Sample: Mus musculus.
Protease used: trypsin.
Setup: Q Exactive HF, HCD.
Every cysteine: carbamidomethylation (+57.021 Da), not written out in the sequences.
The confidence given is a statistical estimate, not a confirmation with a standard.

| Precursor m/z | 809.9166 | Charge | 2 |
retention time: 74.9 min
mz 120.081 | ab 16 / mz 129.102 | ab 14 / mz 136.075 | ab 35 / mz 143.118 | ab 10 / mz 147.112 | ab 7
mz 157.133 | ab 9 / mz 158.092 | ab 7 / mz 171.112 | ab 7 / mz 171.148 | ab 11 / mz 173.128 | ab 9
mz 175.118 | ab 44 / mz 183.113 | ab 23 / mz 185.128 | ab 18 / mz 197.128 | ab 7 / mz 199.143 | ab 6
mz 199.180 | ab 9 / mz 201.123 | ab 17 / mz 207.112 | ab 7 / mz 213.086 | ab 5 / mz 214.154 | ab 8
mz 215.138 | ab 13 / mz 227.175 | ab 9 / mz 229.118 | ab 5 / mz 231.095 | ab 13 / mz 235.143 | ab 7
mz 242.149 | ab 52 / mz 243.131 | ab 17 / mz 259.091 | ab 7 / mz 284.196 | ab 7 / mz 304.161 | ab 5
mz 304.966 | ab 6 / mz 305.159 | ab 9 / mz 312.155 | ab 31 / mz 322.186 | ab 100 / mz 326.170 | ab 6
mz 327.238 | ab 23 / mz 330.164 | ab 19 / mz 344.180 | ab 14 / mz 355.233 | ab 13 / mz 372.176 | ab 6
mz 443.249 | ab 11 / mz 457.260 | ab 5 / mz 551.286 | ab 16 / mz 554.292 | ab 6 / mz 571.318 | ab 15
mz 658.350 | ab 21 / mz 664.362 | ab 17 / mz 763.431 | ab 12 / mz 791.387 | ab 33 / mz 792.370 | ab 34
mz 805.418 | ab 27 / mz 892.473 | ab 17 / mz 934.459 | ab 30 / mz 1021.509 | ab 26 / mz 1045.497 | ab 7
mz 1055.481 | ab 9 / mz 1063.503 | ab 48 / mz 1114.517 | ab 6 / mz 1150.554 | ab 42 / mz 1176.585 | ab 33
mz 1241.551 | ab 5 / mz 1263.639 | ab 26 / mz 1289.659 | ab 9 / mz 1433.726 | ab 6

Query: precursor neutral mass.
The neutral mass is 1617.819 Da, from (m/z − 1.00728) × 2.

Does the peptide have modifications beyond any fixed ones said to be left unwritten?
No modification to report.

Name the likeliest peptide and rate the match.
VTELLEEFSPAVER
Conf.: very high, 99%

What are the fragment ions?
120.081 immonium F
158.092 y1-NH3
173.128 a2
175.118 y1
183.113 b2-H2O
201.123 b2
304.161 y2
312.155 b3-H2O
326.170 TEL-H2O internal
330.164 b3
344.180 TEL internal
372.176 LEE internal
443.249 b4
554.292 y5-NH3
571.318 y5
658.350 y6
805.418 y7
934.459 y8
1045.497 y9-H2O
1063.503 y9
1176.585 y10
1289.659 y11

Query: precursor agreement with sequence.
The error is -3.9 ppm relative to the theoretical m/z of 809.9198.